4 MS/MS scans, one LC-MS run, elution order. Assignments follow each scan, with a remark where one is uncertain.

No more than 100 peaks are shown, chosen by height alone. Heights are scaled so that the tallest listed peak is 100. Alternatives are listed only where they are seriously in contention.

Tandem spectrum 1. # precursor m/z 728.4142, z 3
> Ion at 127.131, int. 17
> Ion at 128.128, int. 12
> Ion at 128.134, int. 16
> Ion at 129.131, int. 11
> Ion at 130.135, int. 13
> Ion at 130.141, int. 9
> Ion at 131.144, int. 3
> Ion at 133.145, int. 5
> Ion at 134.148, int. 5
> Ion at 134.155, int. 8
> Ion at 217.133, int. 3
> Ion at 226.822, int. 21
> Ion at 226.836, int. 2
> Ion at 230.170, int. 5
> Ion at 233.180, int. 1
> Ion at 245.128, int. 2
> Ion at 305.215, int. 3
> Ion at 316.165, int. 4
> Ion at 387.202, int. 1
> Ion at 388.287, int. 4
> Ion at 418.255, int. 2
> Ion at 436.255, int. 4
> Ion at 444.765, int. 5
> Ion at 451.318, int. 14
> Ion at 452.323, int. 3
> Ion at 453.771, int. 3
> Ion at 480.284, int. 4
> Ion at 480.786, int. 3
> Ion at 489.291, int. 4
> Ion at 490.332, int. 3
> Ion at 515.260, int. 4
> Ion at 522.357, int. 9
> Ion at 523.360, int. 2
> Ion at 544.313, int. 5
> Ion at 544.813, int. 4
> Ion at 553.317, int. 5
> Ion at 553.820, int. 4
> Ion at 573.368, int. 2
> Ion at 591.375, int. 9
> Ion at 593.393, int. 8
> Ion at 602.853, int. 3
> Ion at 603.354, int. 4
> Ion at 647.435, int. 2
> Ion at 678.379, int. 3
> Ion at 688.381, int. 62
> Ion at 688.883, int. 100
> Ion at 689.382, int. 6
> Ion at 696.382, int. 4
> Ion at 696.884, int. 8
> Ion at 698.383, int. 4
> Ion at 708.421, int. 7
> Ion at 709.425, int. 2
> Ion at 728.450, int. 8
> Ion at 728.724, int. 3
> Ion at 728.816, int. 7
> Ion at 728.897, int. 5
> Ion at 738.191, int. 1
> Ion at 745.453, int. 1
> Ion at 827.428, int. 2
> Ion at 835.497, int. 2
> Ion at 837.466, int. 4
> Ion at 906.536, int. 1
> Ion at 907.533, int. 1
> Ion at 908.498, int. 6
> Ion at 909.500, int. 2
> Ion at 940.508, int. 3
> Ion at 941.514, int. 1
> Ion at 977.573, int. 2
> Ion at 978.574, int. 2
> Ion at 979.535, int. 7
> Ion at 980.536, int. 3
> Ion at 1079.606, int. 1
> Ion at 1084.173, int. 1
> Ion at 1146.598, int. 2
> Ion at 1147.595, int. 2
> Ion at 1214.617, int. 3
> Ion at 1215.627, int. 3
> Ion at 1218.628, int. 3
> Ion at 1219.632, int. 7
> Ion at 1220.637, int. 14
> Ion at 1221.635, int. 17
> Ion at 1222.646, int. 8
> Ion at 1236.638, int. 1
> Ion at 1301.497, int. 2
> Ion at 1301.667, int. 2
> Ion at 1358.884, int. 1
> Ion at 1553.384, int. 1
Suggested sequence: K(+304.21)GTPFAAQVAAEDAAK(+304.21)
Confidence: 0.70
Competing matches: (+304.21)-KGTPFAAQVAAEDAAK(+304.21) (0.25)
Same sequence; the site is what is uncertain.
Source protein: Small ribosomal subunit protein uS11 (rpsK, Q6MJ34)
Protein positions: 58-73
Marked peaks (first sequence):
127.131: reporter
128.128: reporter
128.134: reporter
129.131: reporter
130.135: reporter
130.141: reporter
131.144: reporter
133.145: reporter
134.148: reporter
134.155: reporter
305.215: tag ion
316.165: internal PFA
387.202: internal PFAA
418.255: b5^2+
444.765: b6-18^2+
451.318: y1
452.323: y1 iso1
453.771: b6^2+
480.284: b7-18^2+
480.786: b7-18^2+ iso1
489.291: b7^2+
490.332: b2
515.260: internal PFAAQ
522.357: y2
523.360: y2 iso1
544.313: b8-18^2+
544.813: b8-18^2+ iso1
553.317: b8^2+
553.820: b8^2+ iso1
573.368: b3-18
591.375: b3
593.393: y3
602.853: b9^2+
603.354: b9^2+ iso1
708.421: y4
709.425: y4 iso1
835.497: b5
837.466: y5
906.536: b6
907.533: b6 iso1
908.498: y6
909.500: y6 iso1
977.573: b7
978.574: b7 iso1
979.535: y7
980.536: y7 iso1

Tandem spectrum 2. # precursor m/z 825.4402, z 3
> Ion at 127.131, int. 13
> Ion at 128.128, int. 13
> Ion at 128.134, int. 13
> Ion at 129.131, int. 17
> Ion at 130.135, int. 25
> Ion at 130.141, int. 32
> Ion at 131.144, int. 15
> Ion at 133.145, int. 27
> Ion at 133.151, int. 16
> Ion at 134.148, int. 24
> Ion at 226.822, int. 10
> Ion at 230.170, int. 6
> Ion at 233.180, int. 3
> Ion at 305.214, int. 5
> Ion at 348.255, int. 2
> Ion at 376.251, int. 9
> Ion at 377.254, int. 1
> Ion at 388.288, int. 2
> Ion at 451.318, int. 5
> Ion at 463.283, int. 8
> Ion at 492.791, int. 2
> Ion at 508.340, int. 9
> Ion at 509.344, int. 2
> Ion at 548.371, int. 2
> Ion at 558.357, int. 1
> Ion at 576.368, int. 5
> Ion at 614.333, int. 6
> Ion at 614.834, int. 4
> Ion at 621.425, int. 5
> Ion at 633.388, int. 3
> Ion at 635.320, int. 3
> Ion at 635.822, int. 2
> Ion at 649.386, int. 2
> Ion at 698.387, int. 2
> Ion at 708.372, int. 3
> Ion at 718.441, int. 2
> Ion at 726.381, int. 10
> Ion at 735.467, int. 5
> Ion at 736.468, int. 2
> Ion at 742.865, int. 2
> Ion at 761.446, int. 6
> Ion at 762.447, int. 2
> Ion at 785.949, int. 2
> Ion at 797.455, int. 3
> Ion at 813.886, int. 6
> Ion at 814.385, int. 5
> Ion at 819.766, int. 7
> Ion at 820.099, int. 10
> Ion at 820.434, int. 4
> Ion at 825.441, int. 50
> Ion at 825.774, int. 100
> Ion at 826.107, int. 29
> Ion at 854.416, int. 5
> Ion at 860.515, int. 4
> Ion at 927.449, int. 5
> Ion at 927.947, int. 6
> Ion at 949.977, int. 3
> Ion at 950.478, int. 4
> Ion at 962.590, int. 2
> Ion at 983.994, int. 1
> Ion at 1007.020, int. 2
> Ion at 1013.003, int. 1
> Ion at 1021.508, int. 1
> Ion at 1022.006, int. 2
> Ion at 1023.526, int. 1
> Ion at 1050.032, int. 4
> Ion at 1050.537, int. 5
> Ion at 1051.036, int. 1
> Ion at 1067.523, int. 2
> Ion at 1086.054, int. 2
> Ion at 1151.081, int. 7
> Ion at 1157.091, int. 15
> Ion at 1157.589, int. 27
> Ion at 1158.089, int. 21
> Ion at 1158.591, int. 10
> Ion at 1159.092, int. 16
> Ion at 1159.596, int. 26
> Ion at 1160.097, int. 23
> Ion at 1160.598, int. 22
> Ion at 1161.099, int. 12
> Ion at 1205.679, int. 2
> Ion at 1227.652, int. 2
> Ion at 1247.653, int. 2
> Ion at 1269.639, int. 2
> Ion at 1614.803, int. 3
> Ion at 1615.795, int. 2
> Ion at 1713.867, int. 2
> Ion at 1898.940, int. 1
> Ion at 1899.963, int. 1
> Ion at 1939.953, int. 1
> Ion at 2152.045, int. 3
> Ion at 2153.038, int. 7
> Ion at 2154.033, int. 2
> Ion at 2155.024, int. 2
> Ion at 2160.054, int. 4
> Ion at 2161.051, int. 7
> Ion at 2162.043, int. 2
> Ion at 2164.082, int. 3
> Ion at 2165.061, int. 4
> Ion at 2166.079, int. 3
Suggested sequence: (+304.21)-ASIGQVGNTDNENINLGK(+304.21) with a sodium ion in place of a proton (+21.982 Da); the site is not settled
Confidence: 0.90
Competing matches: none found
Source protein: Large ribosomal subunit protein uL2 (rplB, Q6MJ17)
Protein positions: 190-207
Marked peaks:
127.131: reporter
128.128: reporter
128.134: reporter
129.131: reporter
130.135: reporter
130.141: reporter
131.144: reporter
133.145: reporter
133.151: reporter
134.148: reporter
305.214: tag ion
348.255: a1
376.251: b1
377.254: b1 iso1
451.318: y1
463.283: b2
508.340: y2
509.344: y2 iso1
548.371: a3
558.357: b3-18
576.368: b3
614.333: y8^2+
614.834: y8^2+ iso1
621.425: y3
633.388: b4
718.441: y4-17
735.467: y4
736.468: y4 iso1
761.446: b5
762.447: b5 iso1
819.766: precursor-17^3+
820.099: precursor-17^3+ iso1
820.434: precursor-17^3+ iso2
825.441: precursor^3+
825.774: precursor^3+ iso1
826.107: precursor^3+ iso2
860.515: b6
949.977: y15^2+
950.478: y15^2+ iso1
962.590: y6
1050.032: y17^2+
1050.537: y17^2+ iso1
1051.036: y17^2+ iso2
1227.652: y8
1247.653: b10
1614.803: y12
1615.795: y12 iso1
1713.867: y13
1898.940: y15

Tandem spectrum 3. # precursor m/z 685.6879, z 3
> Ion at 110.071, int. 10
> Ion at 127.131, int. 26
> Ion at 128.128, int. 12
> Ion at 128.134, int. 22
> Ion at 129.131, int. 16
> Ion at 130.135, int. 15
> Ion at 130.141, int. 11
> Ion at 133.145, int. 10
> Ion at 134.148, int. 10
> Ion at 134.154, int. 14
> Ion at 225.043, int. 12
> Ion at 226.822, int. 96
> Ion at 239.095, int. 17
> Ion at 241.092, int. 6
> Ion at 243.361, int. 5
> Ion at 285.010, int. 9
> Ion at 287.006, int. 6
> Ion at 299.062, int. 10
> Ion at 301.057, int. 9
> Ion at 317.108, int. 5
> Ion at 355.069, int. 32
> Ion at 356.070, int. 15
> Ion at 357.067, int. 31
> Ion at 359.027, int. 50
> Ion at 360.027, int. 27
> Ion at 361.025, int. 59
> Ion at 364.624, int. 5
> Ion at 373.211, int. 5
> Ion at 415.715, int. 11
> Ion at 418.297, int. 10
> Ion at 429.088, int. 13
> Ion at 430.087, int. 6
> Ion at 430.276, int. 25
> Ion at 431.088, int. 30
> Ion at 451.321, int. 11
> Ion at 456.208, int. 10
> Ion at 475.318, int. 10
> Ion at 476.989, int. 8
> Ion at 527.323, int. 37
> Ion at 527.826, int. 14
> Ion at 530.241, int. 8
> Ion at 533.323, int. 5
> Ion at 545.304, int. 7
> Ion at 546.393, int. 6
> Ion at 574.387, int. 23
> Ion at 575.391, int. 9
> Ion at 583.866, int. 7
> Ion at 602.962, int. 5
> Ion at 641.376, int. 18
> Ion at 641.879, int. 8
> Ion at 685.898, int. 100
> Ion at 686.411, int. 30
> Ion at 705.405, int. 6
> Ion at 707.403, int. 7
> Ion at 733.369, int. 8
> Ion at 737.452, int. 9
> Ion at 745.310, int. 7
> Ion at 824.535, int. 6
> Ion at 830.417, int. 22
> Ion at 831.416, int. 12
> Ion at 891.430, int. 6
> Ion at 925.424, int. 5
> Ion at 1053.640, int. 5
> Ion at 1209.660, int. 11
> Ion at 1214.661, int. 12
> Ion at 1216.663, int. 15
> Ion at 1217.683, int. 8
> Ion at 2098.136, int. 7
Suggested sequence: (+304.21)-IGVYTSGGDAPGMN(+0.98)AAIR
Confidence: 0.90
Competing matches: none found
Mass error: -0.4 ppm
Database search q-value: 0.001
Source protein: ATP-dependent 6-phosphofructokinase (pfkA, Q6MI00)
Protein positions: 11-28
Order taken from the database: T5-A10, G12-M13, A15-R18
Marked peaks:
127.131: reporter
128.128: reporter
128.134: reporter
129.131: reporter
130.135: reporter
130.141: reporter
133.145: reporter
134.148: reporter
134.154: reporter
415.715: y8^2+
418.297: b1
430.276: y4
475.318: b2
545.304: y5
546.393: a3
574.387: b3
575.391: b3 iso1
733.369: y7
737.452: b4
830.417: y8
831.416: y8 iso1

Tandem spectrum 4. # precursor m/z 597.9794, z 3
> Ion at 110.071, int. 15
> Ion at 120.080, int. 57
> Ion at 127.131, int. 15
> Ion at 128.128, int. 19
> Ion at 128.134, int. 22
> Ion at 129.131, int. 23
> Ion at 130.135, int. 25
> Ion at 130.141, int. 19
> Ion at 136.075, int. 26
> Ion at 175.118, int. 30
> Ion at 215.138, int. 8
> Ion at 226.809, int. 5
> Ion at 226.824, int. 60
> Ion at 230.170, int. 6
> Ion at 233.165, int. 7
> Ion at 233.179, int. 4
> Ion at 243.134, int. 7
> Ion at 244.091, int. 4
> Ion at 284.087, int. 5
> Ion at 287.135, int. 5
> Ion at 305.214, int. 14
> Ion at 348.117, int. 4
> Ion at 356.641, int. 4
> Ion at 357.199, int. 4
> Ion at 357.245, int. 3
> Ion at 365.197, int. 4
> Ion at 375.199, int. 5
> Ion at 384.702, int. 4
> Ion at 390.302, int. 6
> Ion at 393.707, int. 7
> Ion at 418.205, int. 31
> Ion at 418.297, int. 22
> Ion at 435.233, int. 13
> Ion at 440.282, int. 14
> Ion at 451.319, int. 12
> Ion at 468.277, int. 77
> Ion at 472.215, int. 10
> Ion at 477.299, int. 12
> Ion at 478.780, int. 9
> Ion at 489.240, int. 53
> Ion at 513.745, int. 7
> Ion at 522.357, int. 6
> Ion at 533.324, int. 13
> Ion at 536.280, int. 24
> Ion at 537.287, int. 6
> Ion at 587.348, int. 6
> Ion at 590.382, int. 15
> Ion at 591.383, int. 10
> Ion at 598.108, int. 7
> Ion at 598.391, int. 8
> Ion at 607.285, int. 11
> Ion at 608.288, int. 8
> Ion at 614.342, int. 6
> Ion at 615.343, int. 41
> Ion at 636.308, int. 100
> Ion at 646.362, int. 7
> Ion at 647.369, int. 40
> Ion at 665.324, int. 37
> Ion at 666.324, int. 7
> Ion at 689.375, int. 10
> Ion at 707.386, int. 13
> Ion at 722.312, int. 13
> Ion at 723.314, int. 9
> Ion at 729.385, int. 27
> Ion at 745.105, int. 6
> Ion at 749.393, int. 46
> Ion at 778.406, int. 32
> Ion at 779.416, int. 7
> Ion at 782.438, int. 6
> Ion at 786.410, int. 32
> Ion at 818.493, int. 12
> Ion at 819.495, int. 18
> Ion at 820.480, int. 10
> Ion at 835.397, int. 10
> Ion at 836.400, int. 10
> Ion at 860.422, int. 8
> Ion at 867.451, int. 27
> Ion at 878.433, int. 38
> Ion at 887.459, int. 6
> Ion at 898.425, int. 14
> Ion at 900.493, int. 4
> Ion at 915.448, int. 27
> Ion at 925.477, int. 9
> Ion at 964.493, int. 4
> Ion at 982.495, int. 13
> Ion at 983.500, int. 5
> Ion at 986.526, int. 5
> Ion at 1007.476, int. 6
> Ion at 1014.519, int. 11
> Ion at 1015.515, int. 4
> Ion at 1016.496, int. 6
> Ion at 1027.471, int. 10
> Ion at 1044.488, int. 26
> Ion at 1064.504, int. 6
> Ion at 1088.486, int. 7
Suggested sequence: (+304.21)-IN(+0.98)NYGFIETPYR
Confidence: 0.98
Competing matches: none found
Mass error: -0.0 ppm
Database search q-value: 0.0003
Source protein: DNA-directed RNA polymerase subunit beta (rpoB, Q6MJ09)
Protein positions: 604-615
Order taken from the database: P10-Y11
Marked peaks:
120.080: F immonium
127.131: reporter
128.128: reporter
128.134: reporter
129.131: reporter
130.135: reporter
130.141: reporter
136.075: Y immonium
175.118: y1
305.214: tag ion
390.302: a1
418.205: y3-17
418.297: b1
435.233: y3
533.324: b2
536.280: y4
537.287: y4 iso1
647.369: b3
665.324: y5
666.324: y5 iso1
778.406: y6
779.416: y6 iso1
867.451: b5
925.477: y7
964.493: y8-18
982.495: y8
983.500: y8 iso1
986.526: a6
1014.519: b6
1015.515: b6 iso1

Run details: The peptides come from proteins digested with trypsin. Data were collected on Orbitrap Fusion Lumos.